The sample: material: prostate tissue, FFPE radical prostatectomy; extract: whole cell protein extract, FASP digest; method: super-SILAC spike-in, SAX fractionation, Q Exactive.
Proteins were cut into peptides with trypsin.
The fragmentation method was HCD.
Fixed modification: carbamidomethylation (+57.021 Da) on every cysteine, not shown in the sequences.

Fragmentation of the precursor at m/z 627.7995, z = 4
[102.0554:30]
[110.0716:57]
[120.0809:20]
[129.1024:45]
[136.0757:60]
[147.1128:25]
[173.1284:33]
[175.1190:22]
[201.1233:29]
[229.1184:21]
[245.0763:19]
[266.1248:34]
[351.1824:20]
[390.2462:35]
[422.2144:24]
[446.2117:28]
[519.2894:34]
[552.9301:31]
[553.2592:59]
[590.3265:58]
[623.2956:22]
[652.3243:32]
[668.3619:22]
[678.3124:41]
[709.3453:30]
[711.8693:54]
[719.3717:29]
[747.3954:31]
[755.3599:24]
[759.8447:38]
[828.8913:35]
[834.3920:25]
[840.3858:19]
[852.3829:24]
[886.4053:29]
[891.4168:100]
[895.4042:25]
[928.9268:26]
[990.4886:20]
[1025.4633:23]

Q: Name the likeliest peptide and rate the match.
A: HQGVMVGMGQKDSYVGDEAQ(deam)SKR, probability 0.99

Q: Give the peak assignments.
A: 891.4168 is y8, 136.0757 is imm. Y, 553.2592 is b5, 590.3265 is y5, 110.0716 is imm. H, 678.3124 is b13(2+), 759.8447 is b14(2+), 390.2462 is y3, 828.8913 is b16-H2O(2+), 519.2894 is y4, 266.1248 is b2, 652.3243 is b6, 102.0554 is imm. E, 709.3453 is b7, 719.3717 is y6, 886.4053 is b17-H2O(2+), 446.2117 is y8(2+), 928.9268 is y17(2+), 834.3920 is y7, 895.4042 is b17(2+), 422.2144 is b4, 1025.4633 is b10, 175.1190 is y1, 623.2956 is precursor-H2O(4+), 990.4886 is y9, 351.1824 is y6-H2O(2+), 245.0763 is int(DE), 840.3858 is b8

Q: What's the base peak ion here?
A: m/z 891.4168 represents y8, namely the last 8 residues (GDEAQSKR), charge 1+.

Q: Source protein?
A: Actin, cytoplasmic 2 (ACTG1, P63261), residues 40 to 62; number of other genes with the same peptide: 5.

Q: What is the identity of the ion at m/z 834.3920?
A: m/z 834.3920 is y7: the last 7 residues (DEAQSKR), charge 1+.

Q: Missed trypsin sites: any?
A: 2, namely after K11 and K22.